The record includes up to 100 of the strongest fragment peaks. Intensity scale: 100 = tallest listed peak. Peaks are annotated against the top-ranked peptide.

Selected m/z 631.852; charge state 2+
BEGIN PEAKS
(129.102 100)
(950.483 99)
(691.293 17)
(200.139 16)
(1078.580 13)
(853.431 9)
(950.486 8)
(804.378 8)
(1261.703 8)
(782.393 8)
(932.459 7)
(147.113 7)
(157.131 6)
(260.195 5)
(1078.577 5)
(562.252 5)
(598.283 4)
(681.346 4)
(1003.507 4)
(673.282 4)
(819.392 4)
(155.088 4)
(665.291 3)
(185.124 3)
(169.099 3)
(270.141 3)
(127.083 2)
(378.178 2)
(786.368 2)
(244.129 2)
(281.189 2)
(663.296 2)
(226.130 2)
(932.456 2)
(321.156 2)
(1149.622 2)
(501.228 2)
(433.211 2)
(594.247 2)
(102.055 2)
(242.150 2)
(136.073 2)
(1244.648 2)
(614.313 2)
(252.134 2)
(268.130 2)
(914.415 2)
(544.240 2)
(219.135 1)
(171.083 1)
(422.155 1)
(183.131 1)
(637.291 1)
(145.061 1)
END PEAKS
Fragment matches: 147.113: y1, 260.195: y2, 681.346: y5, 782.393: y6, 853.431: y7, 950.483: y8, 1078.577: y9, 1149.622: y10, 1003.507: b9, 129.102: y1-H2O, 157.131: a2, 422.155: internal YEE, 433.211: internal PATY, 562.252: internal PATYE, 691.293: internal PATYEE, 102.055: E immonium
Peptide call: LAKPATYEEIK (confidence 99%)
Mods: none | Explained intensity: 68% | Observed mass: 1261.689 Da

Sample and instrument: Digest: trypsin.